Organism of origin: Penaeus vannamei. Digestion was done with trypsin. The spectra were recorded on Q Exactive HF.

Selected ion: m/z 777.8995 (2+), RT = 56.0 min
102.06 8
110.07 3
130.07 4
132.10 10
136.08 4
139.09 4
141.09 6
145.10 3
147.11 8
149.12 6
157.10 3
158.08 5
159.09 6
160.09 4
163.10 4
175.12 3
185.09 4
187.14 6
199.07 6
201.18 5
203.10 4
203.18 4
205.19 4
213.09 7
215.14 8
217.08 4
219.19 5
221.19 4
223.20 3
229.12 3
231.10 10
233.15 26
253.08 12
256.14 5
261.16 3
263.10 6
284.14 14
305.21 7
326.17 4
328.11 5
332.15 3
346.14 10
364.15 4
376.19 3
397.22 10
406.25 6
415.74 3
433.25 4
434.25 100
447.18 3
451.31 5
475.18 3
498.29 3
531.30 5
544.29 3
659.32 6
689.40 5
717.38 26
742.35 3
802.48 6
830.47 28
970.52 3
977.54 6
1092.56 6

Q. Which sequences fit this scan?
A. [iTRAQ8plex]-EPWLFDTETL (99%)

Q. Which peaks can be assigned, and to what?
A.
* 132.10 = y1
* 233.15 = y2
* 434.25 = b1
* 531.30 = b2
* 717.38 = b3
* 830.47 = b4
* 977.54 = b5
* 1092.56 = b6
* 215.14 = y2-H2O
* 406.25 = a1
* 802.48 = a4
* 199.07 = int DT-H2O
* 203.10 = int TE-CO
* 213.09 = int TE-H2O
* 217.08 = int DT
* 231.10 = int TE
* 256.14 = int PW-CO
* 261.16 = int LF
* 263.10 = int FD
* 284.14 = int PW
* 332.15 = int TET
* 346.14 = int FDT-H2O
* 364.15 = int FDT
* 376.19 = int LFD
* 397.22 = int PWL
* 659.32 = int PWLFD
* 102.06 = imm(E)
* 159.09 = imm(W)